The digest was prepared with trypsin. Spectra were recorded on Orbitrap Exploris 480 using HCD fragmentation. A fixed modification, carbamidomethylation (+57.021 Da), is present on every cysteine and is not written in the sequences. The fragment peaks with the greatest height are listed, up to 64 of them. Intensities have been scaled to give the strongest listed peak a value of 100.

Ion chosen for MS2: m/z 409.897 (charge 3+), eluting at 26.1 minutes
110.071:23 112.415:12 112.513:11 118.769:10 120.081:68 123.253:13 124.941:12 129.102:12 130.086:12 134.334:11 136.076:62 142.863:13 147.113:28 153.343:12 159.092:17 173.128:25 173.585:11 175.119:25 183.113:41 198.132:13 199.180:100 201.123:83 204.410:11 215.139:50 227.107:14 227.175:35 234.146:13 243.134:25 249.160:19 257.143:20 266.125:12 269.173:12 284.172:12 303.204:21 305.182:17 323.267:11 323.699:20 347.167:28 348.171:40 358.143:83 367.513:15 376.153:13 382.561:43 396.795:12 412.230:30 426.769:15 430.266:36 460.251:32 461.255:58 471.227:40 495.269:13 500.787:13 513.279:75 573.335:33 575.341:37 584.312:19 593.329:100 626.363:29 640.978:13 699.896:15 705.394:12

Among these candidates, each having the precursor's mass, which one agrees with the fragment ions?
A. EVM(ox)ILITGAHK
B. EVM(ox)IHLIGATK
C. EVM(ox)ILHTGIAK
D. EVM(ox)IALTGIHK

Pick A, EVM(ox)ILITGAHK.

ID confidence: 0.99
Assigned peaks: 110.071 immonium H, 129.102 y(1)-H2O, 130.086 y(1)-NH3, 147.113 y(1), 201.123 a(2), 257.143 y(5)++, 266.125 int(GAH), 284.172 y(2), 358.143 b(3)-H2O, 376.153 b(3), 412.230 y(4), 426.769 y(8)++, 471.227 b(4)-H2O, 495.269 y(5)-H2O, 513.279 y(5), 584.312 b(5)-H2O, 626.363 y(6)